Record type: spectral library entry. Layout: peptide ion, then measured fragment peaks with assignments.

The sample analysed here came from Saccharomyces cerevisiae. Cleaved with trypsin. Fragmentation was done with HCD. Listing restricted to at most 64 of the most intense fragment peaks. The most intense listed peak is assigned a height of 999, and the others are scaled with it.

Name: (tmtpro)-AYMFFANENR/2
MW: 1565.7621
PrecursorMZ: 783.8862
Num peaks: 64
120.081 147 immonium F
175.119 213 y1
178.396 606
212.103 48
230.170 79
233.180 52
247.086 104
255.108 41
262.151 43
272.135 124 y2-NH3
289.161 356 y2
305.214 117 intact tag
348.256 92 a1
370.156 55
376.251 229 b1
376.288 85
403.208 47
404.283 225
409.730 190
421.309 193
451.321 65
467.243 66
498.194 49
513.177 190
515.220 96 y4-NH3
532.247 60 y4
539.315 162 b2
575.289 54
603.285 88 y5
646.326 129
670.355 296 b3
750.352 81 y6
759.410 125
817.423 386 b4
852.989 43
897.419 147 y7
933.475 74
936.497 42 a5
964.492 132 b5
975.483 157
1028.457 137 y8
1035.528 78 b6
1076.531 84
1149.569 49 b7
1191.523 253 y9
1262.559 78
1278.620 44 b8
1334.598 70
1337.606 100
1387.622 49
1388.605 179
1391.481 42
1392.617 121
1394.628 92
1404.638 131
1405.632 982
1406.633 999
1408.642 353
1409.643 835
1412.649 498
1416.670 52
1433.624 43
1434.628 51
1438.650 55
Chance of being right: 0.99

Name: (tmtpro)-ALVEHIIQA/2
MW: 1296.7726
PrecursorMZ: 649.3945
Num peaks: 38
110.071 355 immonium H
178.394 17
199.181 14
200.103 40 y2-H2O
201.087 35 y2-NH3
218.114 34 y2
221.103 14
223.155 22 internal HI-CO
230.170 13
239.114 14 internal EH-CO
242.150 38 internal IQ
249.099 14 internal EH-H2O
251.150 21 internal HI
267.109 45 internal EH
305.215 10 intact tag
331.198 14 y3
359.227 12
376.252 49 b1
380.193 14 internal EHI
404.754 12
405.762 18
413.759 99
418.752 22 b5-H2O²⁺
427.256 12 y4-NH3
427.757 999 b5²⁺
470.302 53
484.299 125 b6²⁺
489.336 109 b2
540.841 23 b7²⁺
560.410 14 a3
588.405 180 b3
689.452 40 a4
716.444 17
717.447 934 b4
826.511 48 a5
854.506 157 b5
939.595 11 a6
967.590 20 b6
Chance of being right: 0.99

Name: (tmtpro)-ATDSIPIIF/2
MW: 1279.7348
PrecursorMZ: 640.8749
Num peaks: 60
116.071 33
120.081 25 immonium F
120.218 10
122.958 11
145.406 12
161.950 13
166.086 51 y1
178.392 49
178.399 127
183.143 19
183.149 406 internal IP-CO
187.352 12
211.144 441 internal IP
211.305 12
215.183 13
222.428 13
224.020 12
227.175 14 internal II
230.170 26
255.586 13
262.396 13
279.170 163 y2
290.395 12
296.233 18
304.512 13
305.214 26 intact tag
305.997 13
320.687 15
324.228 83 internal IPI
331.178 30
349.768 15
373.722 18
376.252 88 b1
387.719 23
393.598 15
396.727 16
436.245 28
451.321 29
477.300 42 b2
489.308 48 y4
502.327 15
574.314 17 b3-H2O
592.327 277 b3
651.364 45 a4
661.348 274 b4-H2O
679.358 821 b4
746.437 58
762.434 22
764.447 255 a5
774.432 192 b5-H2O
791.442 17
792.384 17
792.442 999 b5
889.496 57 b6
913.549 17
918.372 15
974.585 29 a7
1002.578 139 b7
1094.512 18
1143.471 18
Chance of being right: 0.99

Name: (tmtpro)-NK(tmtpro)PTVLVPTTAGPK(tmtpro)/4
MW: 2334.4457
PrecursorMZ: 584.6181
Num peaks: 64
171.113 40 internal PT-CO
178.392 65
178.399 154
181.097 78 internal PT-H2O
199.107 51 internal PT
230.170 61
233.180 35
238.118 55
256.129 30
264.134 128
274.690 332 y2²⁺
282.144 140 internal PTT-H2O
300.155 29 internal PTT
303.201 75 y3²⁺
305.214 79 intact tag
335.223 29
344.555 60
353.181 32
368.245 32
377.577 61
388.287 43
426.283 179 b2²⁺
451.320 445 y1
488.293 53 y7²⁺
516.328 115 b4-H2O²⁺
525.333 237 b4²⁺
548.372 462 y2
560.871 164
564.402 34
565.863 39 b5-H2O²⁺
566.364 40 b5-H2O²⁺ iso1
574.868 714 b5²⁺
605.394 386 y3
617.410 66
617.913 69
630.912 49
631.409 999 b6²⁺
666.947 72
676.431 125 y4
680.899 30
680.943 581 b7²⁺
681.445 625 b7²⁺ iso1
777.478 54 y5
795.920 49
796.418 100
798.424 34
798.925 81
878.524 34 y6
888.512 30
975.577 74 y7
1007.428 30
1007.565 87
1007.664 44
1008.427 32
1011.582 42
1011.669 48
1013.585 54
1101.675 42
1200.743 28
1201.745 31
1204.744 29
1205.762 39
1360.875 50 b7
1441.724 44
Chance of being right: 0.99